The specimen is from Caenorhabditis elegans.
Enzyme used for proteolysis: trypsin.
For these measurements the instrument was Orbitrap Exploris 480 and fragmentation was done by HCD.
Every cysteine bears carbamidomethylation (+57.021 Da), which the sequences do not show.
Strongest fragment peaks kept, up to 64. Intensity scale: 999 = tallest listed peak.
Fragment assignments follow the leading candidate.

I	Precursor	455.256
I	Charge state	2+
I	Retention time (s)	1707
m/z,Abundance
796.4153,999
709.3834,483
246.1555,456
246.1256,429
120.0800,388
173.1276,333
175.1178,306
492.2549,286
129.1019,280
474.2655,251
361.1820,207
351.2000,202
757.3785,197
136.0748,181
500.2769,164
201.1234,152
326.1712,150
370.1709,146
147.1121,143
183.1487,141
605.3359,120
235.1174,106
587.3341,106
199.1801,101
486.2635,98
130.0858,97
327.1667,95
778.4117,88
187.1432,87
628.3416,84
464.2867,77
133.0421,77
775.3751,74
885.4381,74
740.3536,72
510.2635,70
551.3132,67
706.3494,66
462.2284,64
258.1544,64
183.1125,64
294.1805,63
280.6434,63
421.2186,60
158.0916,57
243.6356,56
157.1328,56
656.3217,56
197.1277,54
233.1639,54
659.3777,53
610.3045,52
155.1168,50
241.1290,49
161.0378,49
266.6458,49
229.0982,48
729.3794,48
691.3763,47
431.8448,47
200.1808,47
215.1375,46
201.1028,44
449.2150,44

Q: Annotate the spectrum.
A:
y1+ +K 147.1121
y2+ +F 294.1805
y3+ +G 351.2000
y4+ +I 464.2867
y5+ +S 551.3132
y7+ +GT 709.3834
y8+ +S 796.4153
b2+ +IS 201.1234
y1-H2O+ 129.1019
y1-NH3+ 130.0858
y7-H2O+ 691.3763
y8-H2O+ 778.4117
b2-H2O+ 183.1125
a2+ 173.1276
immonium F 120.0800

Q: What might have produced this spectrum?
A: ISGTSIGFK, very high, 99%

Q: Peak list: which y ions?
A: y1, y2, y3, y4, y5, y7 and y8.

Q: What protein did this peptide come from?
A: Serine/threonine-protein kinase par-1 (par-1, Q9TW45), residues 1172 to 1180.